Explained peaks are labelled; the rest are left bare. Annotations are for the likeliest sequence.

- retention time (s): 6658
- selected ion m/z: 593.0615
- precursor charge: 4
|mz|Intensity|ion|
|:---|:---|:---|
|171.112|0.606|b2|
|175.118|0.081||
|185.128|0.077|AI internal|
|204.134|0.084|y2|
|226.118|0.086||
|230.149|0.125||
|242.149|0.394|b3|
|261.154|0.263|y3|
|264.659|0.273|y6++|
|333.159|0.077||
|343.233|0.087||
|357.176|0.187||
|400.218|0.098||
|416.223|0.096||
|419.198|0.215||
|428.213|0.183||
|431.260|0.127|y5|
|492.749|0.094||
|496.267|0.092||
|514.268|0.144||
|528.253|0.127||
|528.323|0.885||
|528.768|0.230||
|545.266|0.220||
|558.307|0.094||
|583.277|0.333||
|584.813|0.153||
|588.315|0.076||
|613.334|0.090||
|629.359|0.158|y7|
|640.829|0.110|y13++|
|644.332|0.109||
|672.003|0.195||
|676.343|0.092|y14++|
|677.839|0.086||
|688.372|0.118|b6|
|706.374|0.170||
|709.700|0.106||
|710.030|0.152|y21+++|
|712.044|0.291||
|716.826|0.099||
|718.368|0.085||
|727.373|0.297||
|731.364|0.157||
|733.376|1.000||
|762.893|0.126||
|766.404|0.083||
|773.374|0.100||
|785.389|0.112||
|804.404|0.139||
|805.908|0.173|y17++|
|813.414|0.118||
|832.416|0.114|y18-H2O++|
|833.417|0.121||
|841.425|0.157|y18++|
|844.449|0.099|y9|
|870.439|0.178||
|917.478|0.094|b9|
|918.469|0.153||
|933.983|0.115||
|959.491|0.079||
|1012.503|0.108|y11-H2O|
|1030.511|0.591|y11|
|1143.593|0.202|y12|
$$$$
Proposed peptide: AVAIM[Oxidation]K[Carboxymethyl]ASATAHIGETNTPGLGGK (40%)
Precursor neutral mass: 2368.217 Da

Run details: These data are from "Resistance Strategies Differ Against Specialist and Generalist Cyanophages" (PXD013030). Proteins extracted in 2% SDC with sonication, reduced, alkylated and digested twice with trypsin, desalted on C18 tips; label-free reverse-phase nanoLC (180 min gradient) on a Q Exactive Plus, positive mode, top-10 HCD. Recorded for this sample: organism: Synechococcus; treatment: cyanophage infection. Enzyme: trypsin. Method used for fragmentation: HCD.